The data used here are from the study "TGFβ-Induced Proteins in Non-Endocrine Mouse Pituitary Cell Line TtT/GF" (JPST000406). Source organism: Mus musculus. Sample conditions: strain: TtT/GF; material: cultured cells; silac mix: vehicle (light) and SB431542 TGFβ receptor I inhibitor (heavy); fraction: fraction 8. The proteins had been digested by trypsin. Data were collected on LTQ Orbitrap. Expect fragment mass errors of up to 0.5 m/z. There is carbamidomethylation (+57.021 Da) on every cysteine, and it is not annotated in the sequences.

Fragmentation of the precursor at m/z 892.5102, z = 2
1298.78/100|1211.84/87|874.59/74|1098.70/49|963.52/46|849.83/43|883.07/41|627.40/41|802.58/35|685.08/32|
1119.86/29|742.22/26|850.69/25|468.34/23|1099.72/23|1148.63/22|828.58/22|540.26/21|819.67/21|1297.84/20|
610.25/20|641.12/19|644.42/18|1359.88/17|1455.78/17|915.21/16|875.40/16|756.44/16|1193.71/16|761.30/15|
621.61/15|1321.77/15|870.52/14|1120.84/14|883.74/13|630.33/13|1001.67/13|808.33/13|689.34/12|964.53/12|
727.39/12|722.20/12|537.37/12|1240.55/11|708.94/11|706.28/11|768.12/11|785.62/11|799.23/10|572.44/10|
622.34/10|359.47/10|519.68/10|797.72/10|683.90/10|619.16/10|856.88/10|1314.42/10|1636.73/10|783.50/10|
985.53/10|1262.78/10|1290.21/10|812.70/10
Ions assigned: y5 537.37; y7 797.72; y9 985.53; y11 1211.84; y12 1298.78; y15^2+ 785.62; b8 799.23; y11-H2O 1193.71; b5-H2O 468.34; b14-H2O 1455.78; prec-H2O^2+ 883.07
Peptide matches:
* TLASLSPETSLFIIASK[Label:13C(6)] (moderate)
Precursor neutral mass: 1783.006 Da